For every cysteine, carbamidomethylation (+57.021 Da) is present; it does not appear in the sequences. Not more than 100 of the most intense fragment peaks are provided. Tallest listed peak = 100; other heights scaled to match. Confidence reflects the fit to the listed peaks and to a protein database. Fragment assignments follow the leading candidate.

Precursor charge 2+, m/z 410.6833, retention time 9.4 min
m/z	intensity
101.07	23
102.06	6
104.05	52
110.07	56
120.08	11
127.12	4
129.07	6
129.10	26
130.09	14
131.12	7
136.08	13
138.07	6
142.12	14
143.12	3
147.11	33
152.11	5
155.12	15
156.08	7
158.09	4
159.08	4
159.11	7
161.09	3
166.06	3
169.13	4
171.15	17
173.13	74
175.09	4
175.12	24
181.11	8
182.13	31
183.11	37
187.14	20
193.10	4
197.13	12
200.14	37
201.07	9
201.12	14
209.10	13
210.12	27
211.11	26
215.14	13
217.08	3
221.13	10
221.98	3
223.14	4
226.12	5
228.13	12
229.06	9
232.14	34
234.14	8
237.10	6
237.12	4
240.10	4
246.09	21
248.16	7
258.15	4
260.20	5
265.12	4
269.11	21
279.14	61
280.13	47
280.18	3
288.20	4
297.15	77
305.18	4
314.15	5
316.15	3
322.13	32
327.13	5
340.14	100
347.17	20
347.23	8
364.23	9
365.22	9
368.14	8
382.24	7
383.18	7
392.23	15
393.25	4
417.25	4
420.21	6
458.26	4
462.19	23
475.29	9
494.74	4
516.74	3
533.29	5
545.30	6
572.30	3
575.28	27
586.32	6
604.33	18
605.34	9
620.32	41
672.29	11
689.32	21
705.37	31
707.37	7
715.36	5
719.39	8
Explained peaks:
ion	m/z
y1+	175.12
y2+	232.14
y3+	347.17
y4+	462.19
y5+	575.28
y6+	689.32
b2+	246.09
y1-NH3+	158.09
y6-NH3+	672.29
b2-NH3+	229.06
immonium M	104.05
Best match: MNIDDGR
Confidence: confident
PTMs: none; Molecular formula: C31H53N11O13S; Precursor error: -3.0 ppm; Intensity explained: 16%; Cleavages seen: 6 of 6; Residues whose order the peaks leave open: none

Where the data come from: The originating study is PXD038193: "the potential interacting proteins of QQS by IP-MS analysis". The sample was prepared from Arabidopsis thaliana. Experimental condition: material: anthers; time: flower stage 12-15; genotype: wild type; extract: anti-FLAG immunoprecipitation. The peptides come from proteins digested with trypsin. Mass spectrometer: LTQ. Fragmentation method: HCD.